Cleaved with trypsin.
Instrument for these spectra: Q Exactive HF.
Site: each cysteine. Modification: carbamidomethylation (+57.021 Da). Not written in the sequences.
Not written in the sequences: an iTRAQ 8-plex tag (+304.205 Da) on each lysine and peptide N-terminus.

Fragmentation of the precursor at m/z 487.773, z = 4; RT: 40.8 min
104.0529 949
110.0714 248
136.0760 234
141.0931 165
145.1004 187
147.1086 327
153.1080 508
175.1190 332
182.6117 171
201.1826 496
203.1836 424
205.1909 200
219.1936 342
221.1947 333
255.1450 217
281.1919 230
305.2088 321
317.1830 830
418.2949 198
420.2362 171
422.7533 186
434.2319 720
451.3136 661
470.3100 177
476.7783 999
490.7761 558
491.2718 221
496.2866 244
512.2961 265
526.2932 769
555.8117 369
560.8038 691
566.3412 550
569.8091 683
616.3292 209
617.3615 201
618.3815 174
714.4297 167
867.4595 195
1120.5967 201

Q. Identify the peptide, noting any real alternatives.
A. YRENIASLMDK - 99%

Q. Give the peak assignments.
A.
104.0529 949 Imm-M
110.0714 248 unknown
136.0760 234 Imm-Y
141.0931 165 unknown
145.1004 187 unknown
147.1086 327 unknown
153.1080 508 unknown
175.1190 332 unknown
182.6117 171 unknown
201.1826 496 unknown
203.1836 424 unknown
205.1909 200 unknown
219.1936 342 unknown
221.1947 333 unknown
255.1450 217 unknown
281.1919 230 unknown
305.2088 321 cleaved tag
317.1830 830 unknown
418.2949 198 unknown
420.2362 171 unknown
422.7533 186 unknown
434.2319 720 b4^2+
451.3136 661 y1
470.3100 177 unknown
476.7783 999 unknown
490.7761 558 b5^2+
491.2718 221 unknown
496.2866 244 unknown
512.2961 265 unknown
526.2932 769 b6^2+
555.8117 369 unknown
560.8038 691 b7-H2O^2+
566.3412 550 y2
569.8091 683 b7^2+
616.3292 209 unknown
617.3615 201 unknown
618.3815 174 unknown
714.4297 167 unknown
867.4595 195 b4
1120.5967 201 b7-H2O

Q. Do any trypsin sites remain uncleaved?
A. 1 missed, following R2.

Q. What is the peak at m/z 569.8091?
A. The annotation at m/z 569.8091 is b7^2+, which stands for the first 7 residues (YRENIAS), charge 2+.

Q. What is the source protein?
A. Serine/threonine-protein kinase VRK1 (A0A8C2XXL6), residues 318 to 328; it is shared, with other genes numbering 7.